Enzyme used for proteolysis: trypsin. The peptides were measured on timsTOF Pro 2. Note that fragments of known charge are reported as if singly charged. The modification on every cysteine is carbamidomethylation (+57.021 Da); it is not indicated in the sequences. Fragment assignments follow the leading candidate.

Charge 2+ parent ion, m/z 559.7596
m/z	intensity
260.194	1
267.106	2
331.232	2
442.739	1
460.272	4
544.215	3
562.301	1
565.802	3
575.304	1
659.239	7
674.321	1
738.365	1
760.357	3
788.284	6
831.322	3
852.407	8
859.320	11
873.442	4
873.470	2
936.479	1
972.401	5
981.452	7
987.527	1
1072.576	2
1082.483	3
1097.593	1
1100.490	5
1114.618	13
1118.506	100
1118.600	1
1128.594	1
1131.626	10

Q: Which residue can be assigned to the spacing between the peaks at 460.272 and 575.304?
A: They sit 115.032 apart, and that matches aspartate (D) (residue mass 115.027).

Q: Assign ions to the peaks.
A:
m/z 260.194: y2
m/z 267.106: b2
m/z 331.232: y3
m/z 460.272: y4
m/z 544.215: b4
m/z 575.304: y5
m/z 659.239: b5
m/z 738.365: y6
m/z 788.284: b6
m/z 831.322: a7
m/z 852.407: y7
m/z 859.320: b7
m/z 972.401: b8
m/z 981.452: y8
m/z 1118.506: precursor

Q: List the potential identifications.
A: HENYDEALK
Match confidence: 99%
Alternative assignments: none found